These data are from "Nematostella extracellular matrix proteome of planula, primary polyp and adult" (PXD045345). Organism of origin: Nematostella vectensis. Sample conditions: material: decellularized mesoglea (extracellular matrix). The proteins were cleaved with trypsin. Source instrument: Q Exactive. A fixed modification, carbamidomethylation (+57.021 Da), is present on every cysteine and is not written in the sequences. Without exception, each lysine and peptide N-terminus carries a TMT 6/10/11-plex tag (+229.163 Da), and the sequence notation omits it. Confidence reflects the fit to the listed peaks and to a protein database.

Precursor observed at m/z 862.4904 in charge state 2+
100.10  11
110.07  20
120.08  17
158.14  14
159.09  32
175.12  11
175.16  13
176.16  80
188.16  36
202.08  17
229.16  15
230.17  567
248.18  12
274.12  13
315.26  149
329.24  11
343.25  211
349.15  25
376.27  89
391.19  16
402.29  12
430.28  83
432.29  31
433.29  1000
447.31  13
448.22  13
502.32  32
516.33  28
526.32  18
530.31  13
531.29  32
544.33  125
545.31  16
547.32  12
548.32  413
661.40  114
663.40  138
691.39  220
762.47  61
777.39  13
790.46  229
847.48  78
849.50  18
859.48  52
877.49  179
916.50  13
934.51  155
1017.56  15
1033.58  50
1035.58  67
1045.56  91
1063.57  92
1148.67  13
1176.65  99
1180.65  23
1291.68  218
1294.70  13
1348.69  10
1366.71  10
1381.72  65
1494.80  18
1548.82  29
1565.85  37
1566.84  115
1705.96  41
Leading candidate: ISNFVSWIN(+0.98)GK
How sure: confident, 99%
Chemical formula: C75[13C]8H128N16[15N]2O21
Error: -2.8 ppm
Precursor neutral mass: 1722.966 Da
Order not fixed by the main ion series: none
Annotated peaks:
376.27 → y1
433.29 → y2
548.32 → y3
661.40 → y4
847.48 → y5
934.51 → y6
1033.58 → y7
1180.65 → y8
1294.70 → y9
1381.72 → y10
343.25 → b1
430.28 → b2
544.33 → b3
691.39 → b4
790.46 → b5
877.49 → b6
1063.57 → b7
1176.65 → b8
1291.68 → b9
1348.69 → b10
530.31 → y3-H2O
531.29 → y3-NH3
916.50 → y6-H2O
526.32 → b3-H2O
859.48 → b6-H2O
1045.56 → b7-H2O
315.26 → a1
402.29 → a2
516.33 → a3
663.40 → a4
762.47 → a5
849.50 → a6
1035.58 → a7
1148.67 → a8
202.08 → internal-SN
274.12 → internal-SW
349.15 → internal-SNF
448.22 → internal-SNFV
120.08 → immonium F
159.09 → immonium W
230.17 → cleaved tag